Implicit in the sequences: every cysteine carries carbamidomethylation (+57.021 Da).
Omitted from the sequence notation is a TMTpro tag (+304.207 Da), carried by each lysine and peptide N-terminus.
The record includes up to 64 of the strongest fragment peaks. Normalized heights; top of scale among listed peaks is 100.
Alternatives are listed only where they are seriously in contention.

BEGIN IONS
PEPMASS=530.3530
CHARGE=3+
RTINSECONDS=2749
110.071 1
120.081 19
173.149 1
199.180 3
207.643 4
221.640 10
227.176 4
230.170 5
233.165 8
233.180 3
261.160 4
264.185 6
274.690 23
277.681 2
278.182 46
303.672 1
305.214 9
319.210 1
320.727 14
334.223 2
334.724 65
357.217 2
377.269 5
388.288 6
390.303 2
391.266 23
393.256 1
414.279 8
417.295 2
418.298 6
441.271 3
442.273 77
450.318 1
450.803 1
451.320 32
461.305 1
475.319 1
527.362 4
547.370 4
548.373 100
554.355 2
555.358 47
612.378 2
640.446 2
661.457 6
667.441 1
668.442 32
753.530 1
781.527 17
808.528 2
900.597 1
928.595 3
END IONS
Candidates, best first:
#1 HLIILFPK | tentative, 45%
#2 HLIILPFK | doubtful, 30%
Observed mass: 1588.037 Da
Fragment annotation for the first candidate: imm. H 110.071; imm. F 120.081; internal-LI-CO 199.180; b1^2 221.640; internal-LI 227.176; internal-LF-CO 233.165; internal-LF 261.160; y2^2 274.690; b2^2 278.182; intact tag 305.214; b3^2 334.724; b4^2 391.266; a1 414.279; b1 442.273; y1 451.320; y5^2 461.305; a2 527.362; y2 548.373; b2 555.358; a3 640.446; b3 668.442; a4 753.530; b4 781.527; y4 808.528

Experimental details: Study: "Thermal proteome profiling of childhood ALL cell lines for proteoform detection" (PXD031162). Species: Homo sapiens. Experimental condition: material: cells; health: childhood B cell precursor acute lymphoblastic leukemia; extract: soluble protein after heat treatment; fraction: 56. Peptides were generated by digestion with trypsin. Spectra from Q Exactive HF, fragmentation method HCD.